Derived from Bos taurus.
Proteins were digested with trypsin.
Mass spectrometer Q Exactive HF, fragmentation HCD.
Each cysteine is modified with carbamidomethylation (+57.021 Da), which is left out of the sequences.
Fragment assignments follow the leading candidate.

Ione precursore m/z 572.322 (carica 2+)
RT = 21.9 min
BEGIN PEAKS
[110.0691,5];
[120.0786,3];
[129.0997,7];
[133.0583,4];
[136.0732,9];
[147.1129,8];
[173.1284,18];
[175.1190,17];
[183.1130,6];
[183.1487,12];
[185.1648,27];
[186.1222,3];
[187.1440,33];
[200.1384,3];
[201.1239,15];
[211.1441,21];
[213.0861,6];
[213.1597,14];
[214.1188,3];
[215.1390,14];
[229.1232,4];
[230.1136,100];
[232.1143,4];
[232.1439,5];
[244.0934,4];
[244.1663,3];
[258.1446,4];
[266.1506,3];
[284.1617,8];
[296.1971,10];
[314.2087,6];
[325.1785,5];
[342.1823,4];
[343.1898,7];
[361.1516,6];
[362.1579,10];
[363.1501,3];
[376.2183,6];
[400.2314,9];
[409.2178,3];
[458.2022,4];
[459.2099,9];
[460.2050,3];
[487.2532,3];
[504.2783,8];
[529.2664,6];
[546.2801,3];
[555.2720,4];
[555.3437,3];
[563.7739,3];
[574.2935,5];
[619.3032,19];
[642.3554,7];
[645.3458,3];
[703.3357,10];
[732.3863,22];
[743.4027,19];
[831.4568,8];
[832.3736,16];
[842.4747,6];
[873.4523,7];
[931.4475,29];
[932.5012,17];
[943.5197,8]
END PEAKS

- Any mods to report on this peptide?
  No modification to report.

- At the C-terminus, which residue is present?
  R (arginine).

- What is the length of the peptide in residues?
  Number of residues: 11.

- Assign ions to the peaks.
  173.13 [a2]; 175.12 [y1]; 183.11 [b2-18]; 201.12 [b2]; 232.14 [y2]; 284.16 [b3-18]; 400.23 [y4]; 529.27 [y5]; 642.36 [y6]; 743.40 [y7]; 842.47 [y8]; 943.52 [y9]

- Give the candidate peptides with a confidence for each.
  TVTVTLEPAGR
Confidence: high, 99%
Looks chimeric with: TIVEEVQDGR [z=2] - 215.14 [b2]; 314.21 [b3]; 574.29 [y5]; 703.34 [y6]; 931.45 [y8]